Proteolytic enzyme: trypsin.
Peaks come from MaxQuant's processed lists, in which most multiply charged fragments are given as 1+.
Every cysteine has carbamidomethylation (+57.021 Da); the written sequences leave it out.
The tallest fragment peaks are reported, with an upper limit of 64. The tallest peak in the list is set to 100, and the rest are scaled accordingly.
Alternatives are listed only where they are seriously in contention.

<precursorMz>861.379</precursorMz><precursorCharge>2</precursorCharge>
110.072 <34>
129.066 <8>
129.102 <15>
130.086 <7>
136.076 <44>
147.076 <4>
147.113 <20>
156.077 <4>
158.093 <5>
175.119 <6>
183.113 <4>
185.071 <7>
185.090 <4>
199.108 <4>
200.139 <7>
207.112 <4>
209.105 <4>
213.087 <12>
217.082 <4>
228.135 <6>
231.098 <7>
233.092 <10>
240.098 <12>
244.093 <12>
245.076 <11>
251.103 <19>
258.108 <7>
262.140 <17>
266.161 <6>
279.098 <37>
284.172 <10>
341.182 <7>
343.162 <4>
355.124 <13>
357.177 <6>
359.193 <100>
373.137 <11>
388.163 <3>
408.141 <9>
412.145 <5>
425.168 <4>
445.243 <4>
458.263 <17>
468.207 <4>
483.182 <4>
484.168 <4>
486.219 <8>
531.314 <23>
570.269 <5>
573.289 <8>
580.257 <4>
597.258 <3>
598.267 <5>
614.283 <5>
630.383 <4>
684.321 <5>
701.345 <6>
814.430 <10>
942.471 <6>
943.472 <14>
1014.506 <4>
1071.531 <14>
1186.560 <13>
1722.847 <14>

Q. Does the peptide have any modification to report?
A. No, none.

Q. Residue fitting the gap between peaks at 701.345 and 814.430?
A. The difference is 113.085, which corresponds to leucine or isoleucine (L/I), residue mass 113.084.

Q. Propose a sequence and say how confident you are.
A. YDEQDGAELQDVPDK [near certain, 99%]

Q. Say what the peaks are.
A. 129.07: int. GA, 129.10: y1-H2O, 130.09: y1-NH3, 136.08: Y immonium, 147.11: y1, 185.09: int. PD-CO, 213.09: int. PD, 217.08: int. DE-CO, 240.10: int. EQ-H2O, 244.09: int. QD, 245.08: int. DE, 251.10: a2, 258.11: int. EQ, 262.14: y2, 279.10: b2, 341.18: y3-H2O, 343.16: int. QDV, 355.12: int. DEQ-H2O, 357.18: int. LQD, 359.19: y3, 373.14: int. DEQ, 408.14: b3, 458.26: y4, 486.22: int. ELQD, 573.29: y5, 684.32: y6-NH3, 701.35: y6, 814.43: y7, 943.47: y8, 1014.51: y9, 1071.53: y10, 1186.56: y11

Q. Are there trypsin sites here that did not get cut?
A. It has none.